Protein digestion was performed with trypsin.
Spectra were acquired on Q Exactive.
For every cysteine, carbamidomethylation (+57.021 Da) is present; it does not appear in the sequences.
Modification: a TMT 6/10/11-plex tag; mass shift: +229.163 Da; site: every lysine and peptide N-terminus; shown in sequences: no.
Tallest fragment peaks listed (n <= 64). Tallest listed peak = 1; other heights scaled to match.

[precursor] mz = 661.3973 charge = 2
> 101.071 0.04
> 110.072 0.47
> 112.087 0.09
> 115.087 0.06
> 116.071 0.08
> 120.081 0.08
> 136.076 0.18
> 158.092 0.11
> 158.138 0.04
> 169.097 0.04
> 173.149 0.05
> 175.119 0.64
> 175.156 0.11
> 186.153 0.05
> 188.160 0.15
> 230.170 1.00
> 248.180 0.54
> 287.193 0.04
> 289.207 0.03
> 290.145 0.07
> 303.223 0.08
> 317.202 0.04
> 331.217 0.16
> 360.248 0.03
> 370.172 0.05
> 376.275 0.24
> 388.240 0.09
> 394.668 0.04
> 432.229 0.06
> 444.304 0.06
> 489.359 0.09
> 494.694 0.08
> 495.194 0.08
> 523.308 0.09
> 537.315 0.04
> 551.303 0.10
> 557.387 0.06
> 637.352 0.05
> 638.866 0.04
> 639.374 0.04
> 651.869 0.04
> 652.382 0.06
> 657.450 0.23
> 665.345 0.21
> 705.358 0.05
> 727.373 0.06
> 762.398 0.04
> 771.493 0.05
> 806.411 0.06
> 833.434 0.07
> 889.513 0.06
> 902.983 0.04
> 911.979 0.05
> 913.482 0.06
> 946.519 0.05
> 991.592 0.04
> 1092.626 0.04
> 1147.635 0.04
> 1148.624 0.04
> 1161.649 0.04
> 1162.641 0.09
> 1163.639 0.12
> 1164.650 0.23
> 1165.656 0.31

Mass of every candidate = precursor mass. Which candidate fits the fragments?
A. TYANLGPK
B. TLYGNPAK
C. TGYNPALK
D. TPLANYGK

C.

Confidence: very strong, 99%
Fragment annotation: immonium Y = 136.08; intact tag = 230.17; a1 = 303.22; b1 = 331.22; a2 = 360.25; y1 = 376.28; b2 = 388.24; y2 = 489.36; a3 = 523.31; b3 = 551.30; a4 = 637.35; y4 = 657.45; b4 = 665.35; b5 = 762.40; y5 = 771.49; b6 = 833.43; b7 = 946.52